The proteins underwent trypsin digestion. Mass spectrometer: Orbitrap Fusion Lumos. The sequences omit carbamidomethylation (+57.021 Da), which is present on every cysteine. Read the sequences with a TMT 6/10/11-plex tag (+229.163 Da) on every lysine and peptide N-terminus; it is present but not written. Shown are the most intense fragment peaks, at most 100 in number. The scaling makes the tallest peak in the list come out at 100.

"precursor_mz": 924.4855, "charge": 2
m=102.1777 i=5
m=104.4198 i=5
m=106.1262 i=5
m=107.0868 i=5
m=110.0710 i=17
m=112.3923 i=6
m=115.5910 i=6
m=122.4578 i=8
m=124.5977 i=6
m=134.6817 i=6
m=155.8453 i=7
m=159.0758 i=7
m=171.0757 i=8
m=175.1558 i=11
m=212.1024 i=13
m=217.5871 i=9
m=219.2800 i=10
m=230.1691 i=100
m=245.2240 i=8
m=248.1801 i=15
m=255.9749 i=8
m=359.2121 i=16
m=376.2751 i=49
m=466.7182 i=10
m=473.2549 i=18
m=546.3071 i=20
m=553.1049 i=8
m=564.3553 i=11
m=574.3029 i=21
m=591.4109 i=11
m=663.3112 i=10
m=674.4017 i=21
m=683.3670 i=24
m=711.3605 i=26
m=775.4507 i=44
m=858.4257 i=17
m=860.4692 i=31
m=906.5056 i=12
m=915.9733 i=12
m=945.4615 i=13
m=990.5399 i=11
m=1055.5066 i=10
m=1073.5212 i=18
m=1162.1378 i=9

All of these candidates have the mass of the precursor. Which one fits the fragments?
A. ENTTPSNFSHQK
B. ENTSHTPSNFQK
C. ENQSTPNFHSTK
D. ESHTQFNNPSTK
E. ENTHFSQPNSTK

E. Matched fragment ions of the b and y series: 4 for A, 4 for B, 4 for C, 5 for D and 11 for E.

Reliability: 0.99
Identified fragments:
- intact tag, 230.1691
- y1, 376.2751
- y5, 775.4507
- b4, 711.3605
- a4, 683.3670
- b3, 574.3029
- a3, 546.3071
- b7, 1073.5212
- b2, 473.2549
- b5, 858.4257
- Imm-H, 110.0710
- b1, 359.2121
- b6, 945.4615
- int. PN, 212.1024
- p-NH3^2+, 915.9733
- y7, 990.5399
- y3, 564.3553
- b7-H2O, 1055.5066